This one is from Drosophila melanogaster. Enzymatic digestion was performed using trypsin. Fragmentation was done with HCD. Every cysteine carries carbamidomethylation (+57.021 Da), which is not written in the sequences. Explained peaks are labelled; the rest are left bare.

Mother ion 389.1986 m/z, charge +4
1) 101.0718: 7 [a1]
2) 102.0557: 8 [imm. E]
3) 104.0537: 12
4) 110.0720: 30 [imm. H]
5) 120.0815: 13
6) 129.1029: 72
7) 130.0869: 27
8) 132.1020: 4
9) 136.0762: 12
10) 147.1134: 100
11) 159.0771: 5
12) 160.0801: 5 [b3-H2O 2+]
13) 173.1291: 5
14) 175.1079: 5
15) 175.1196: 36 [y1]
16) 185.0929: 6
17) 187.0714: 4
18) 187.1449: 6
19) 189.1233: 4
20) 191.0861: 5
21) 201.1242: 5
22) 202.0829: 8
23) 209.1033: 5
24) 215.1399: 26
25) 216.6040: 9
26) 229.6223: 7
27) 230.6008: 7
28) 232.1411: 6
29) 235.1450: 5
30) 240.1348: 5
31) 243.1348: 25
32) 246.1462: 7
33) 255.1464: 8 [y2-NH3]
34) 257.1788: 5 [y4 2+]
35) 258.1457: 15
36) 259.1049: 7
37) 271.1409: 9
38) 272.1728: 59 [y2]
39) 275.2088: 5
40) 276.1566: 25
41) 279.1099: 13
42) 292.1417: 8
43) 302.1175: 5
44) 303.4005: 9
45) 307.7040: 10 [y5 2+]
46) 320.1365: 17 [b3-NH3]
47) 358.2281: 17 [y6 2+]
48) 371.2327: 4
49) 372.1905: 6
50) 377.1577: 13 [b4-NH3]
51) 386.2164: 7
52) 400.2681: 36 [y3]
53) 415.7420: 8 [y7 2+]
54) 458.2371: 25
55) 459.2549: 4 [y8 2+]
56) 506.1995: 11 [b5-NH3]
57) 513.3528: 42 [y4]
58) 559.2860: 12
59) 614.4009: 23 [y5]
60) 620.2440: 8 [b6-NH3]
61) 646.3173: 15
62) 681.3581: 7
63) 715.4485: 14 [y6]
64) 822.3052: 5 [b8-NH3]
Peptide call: QAHGENSDTTLKPR - secure, 99%
PTMs: none | Elemental formula: C63H104N22O24 | Calculated mass: 1552.7594 Da | Precursor error: +3.8 ppm | Bond coverage: 8 of 13 | Taxon: Drosophila melanogaster | Observed mass: 1552.765 Da